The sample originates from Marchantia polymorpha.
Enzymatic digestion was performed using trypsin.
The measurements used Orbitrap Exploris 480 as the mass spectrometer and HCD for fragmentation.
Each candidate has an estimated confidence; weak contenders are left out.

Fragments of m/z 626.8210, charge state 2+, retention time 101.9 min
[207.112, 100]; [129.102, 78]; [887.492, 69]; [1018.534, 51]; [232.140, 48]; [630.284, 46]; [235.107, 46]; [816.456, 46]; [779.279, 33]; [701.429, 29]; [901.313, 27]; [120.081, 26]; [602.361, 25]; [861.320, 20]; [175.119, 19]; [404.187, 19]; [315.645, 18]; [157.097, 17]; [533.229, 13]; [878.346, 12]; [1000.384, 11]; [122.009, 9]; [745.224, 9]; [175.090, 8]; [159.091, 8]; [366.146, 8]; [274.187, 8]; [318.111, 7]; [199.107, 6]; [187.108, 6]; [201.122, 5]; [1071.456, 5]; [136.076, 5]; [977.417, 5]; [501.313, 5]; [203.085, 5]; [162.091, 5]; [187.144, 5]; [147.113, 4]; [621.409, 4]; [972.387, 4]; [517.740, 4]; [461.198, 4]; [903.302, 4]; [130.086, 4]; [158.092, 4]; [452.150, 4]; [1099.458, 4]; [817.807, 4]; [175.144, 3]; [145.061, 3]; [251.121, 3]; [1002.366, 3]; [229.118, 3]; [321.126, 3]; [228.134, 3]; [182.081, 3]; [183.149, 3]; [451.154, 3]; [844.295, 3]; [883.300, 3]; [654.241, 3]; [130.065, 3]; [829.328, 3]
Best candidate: SFMADVTNLVR (high, 99%)
PTMs: none
Formula: C54H89N15O17S
Mass error: -0.6 ppm
Explained intensity: 49%
Termini: one end was not made by the enzyme
Assigned peaks:
120.08  imm. F
158.09  y1-NH3
175.09  internal-MA-CO
175.12  y1
201.12  internal-VT
203.09  internal-MA
207.11  a2
228.13  internal-NL
235.11  b2
274.19  y2
318.11  internal-MAD
366.15  b3
501.31  y4
602.36  y5
701.43  y6
816.46  y7
887.49  y8
1018.53  y9